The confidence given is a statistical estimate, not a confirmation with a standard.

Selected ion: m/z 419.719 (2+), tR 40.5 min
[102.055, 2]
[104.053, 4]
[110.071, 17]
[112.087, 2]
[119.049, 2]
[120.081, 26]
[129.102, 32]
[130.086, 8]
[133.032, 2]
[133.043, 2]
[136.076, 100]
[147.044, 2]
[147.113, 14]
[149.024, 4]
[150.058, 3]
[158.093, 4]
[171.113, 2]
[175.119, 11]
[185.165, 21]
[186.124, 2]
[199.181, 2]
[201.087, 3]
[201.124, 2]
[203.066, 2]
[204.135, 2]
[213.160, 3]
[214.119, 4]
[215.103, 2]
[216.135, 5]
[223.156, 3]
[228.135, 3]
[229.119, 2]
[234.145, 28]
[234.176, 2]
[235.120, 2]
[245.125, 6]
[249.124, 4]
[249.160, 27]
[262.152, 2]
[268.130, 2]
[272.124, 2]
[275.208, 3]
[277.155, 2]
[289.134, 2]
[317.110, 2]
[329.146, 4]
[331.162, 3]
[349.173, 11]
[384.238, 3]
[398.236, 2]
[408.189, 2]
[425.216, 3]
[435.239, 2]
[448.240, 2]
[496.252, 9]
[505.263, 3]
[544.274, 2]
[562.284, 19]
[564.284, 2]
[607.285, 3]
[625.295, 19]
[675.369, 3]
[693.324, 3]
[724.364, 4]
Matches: {"YLGGVN[Deamidated]SK": 0.99}
Modified residues: deamidation on N6
Calculated mass: 837.4232 Da
Explained intensity: 59%
Bonds covered: 7 of 7
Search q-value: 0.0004
Source protein: Enolase (eno, Q8RI55)
Observed mass: 837.423 Da
Order not fixed by the main ion series: none
What each peak is: y1 +K at 147.11, y2 +S at 234.15, y3 +N[Deamidated] at 349.17, y4 +V at 448.24, y5 +G at 505.26, y6 +G at 562.28, y7 +L at 675.37, b2 +YL at 277.16, y1-H2O at 129.10, y1-NH3 at 130.09, y2-H2O at 216.14, y3-H2O at 331.16, y6-H2O at 544.27, a2 at 249.16, int LG at 171.11, int N[Deamidated]S at 203.07, int GGV at 214.12, int VN[Deamidated] at 215.10, int LGG at 228.14, int GVN[Deamidated] at 272.12, int GGVN[Deamidated] at 329.15, imm. Y at 136.08

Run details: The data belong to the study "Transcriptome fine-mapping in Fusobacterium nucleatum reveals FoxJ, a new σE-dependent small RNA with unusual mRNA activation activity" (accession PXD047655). The sample material stems from Fusobacterium nucleatum subsp. nucleatum ATCC 23726. The proteins were cleaved with trypsin. Note that the data were acquired on Orbitrap Fusion with HCD fragmentation.